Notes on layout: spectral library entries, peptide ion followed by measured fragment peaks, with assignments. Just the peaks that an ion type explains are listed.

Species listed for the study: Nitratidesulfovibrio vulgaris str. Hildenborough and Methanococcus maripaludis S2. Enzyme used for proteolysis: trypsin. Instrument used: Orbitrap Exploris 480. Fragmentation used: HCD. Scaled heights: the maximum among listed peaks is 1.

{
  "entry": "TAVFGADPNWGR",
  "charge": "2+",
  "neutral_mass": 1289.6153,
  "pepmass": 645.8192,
  "peak_list": [[120.081,0.14,"imm F"],[143.119,0.02,"int. AV-CO"],[145.098,0.16,"a2"],[159.076,0.01,"int. AD-CO"],[171.114,0.01,"int. AV"],[173.093,0.51,"b2"],[175.119,0.04,"y1"],[187.072,0.01,"int. AD"],[205.099,0.04,"int. FG"],[212.104,0.01,"int. PN"],[219.150,0.10,"int. VF-CO"],[232.141,0.03,"y2"],[244.166,0.05,"a3"],[247.145,0.05,"int. VF"],[254.151,0.01,"b3-H2O"],[272.162,0.26,"b3"],[276.136,0.03,"int. FGA"],[304.169,0.02,"int. VFG"],[391.163,0.07,"int. FGAD"],[391.236,0.02,"a4"],[418.221,0.02,"y3"],[419.232,0.01,"b4"],[510.239,0.06,"y9++"],[515.241,0.01,"y4-NH3"],[612.293,0.03,"y5-NH3"],[629.318,1.00,"y5"],[744.344,0.11,"y6"],[815.384,0.10,"y7"],[872.405,0.60,"y8"],[1019.474,0.61,"y9"],[1118.546,0.09,"y10"]]
}
Probability: 99%

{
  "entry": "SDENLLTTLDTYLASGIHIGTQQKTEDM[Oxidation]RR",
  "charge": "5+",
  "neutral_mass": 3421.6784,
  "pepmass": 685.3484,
  "peak_list": [[102.056,0.22,"imm E"],[136.076,0.69,"imm Y"],[203.068,0.22,"b2"],[446.152,0.18,"b4"],[559.238,0.44,"b5"],[595.975,0.25,"y15+++"],[624.975,0.40,"y16+++"],[648.664,1.00,"y17+++"],[672.327,0.20,"b6"],[683.335,0.34,"y11++"],[739.875,0.29,"y12++"],[740.712,0.67,"y19+++"],[774.392,0.40,"y20+++"],[808.413,0.59,"y13++"],[812.748,0.65,"y21+++"],[850.436,0.26,"y22+++"],[856.412,0.21,"b8-H2O"],[864.935,0.33,"y14++"],[893.460,0.25,"y15++"],[936.975,0.58,"y16++"],[969.500,0.19,"b9-H2O"],[972.491,0.89,"y17++"],[1029.029,0.46,"y18++"],[1110.564,0.18,"y19++"]]
}
Probability: 99%

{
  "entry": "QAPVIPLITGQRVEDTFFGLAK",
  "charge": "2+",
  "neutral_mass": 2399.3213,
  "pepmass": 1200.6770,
  "peak_list": [[129.103,0.06,"y1-H2O"],[147.113,0.04,"y1"],[169.134,0.10,"int. PV-CO"],[172.109,0.06,"a2"],[182.094,0.04,"b2-H2O"],[197.129,0.18,"int. PV"],[200.104,0.12,"b2"],[218.151,0.09,"y2"],[268.168,0.06,"int. APV"],[280.130,0.06,"b3-NH3"],[297.158,0.06,"b3"],[310.214,0.18,"int. PVI"],[331.234,0.03,"y3"],[368.231,0.04,"a4"],[378.216,0.12,"b4-H2O"],[379.199,0.26,"b4-NH3"],[381.252,0.04,"int. APVI"],[388.258,0.14,"y4"],[396.226,0.22,"b4"],[481.317,0.09,"a5"],[491.299,0.10,"b5-H2O"],[492.287,0.09,"b5-NH3"],[509.311,0.30,"b5"],[535.327,0.09,"y5"],[783.445,0.19,"y7"],[898.474,0.04,"y8"],[946.523,0.28,"y17++"],[1003.067,0.06,"y18++"],[1003.563,0.10,"y18++ M+1"],[1092.605,0.05,"y20-NH3++"],[1101.137,0.41,"y20++"],[1127.620,0.04,"b21++"],[1136.650,0.03,"y21++"],[1137.154,0.06,"y21++ M+1"],[1191.679,0.20,"precursor-H2O++"],[1192.168,1.00,"precursor-NH3++"],[1467.759,0.04,"y13"],[1617.904,0.06,"b15"],[1875.023,0.03,"y17-NH3"],[1892.040,0.31,"y17"]]
}
Probability: 99%

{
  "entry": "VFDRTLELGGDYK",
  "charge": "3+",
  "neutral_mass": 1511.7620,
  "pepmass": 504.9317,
  "peak_list": [[102.055,0.09,"imm E"],[120.081,0.55,"imm F"],[129.103,0.75,"y1-H2O"],[130.087,0.13,"y1-NH3"],[136.076,0.34,"imm Y"],[147.113,0.31,"y1"],[219.150,0.28,"a2"],[247.145,0.07,"b2"],[310.178,0.63,"y2"],[482.227,0.08,"y4"],[539.248,0.58,"y5"],[576.309,0.11,"y10++"],[633.823,0.49,"y11++"],[652.333,0.30,"y6"],[698.354,0.12,"y12-H2O++"],[707.357,1.00,"y12++"],[732.405,0.19,"b6"],[763.371,0.08,"y7-H2O"],[781.374,0.11,"y7"],[833.454,0.08,"a7"],[861.452,0.43,"b7"]]
}
Probability: 99%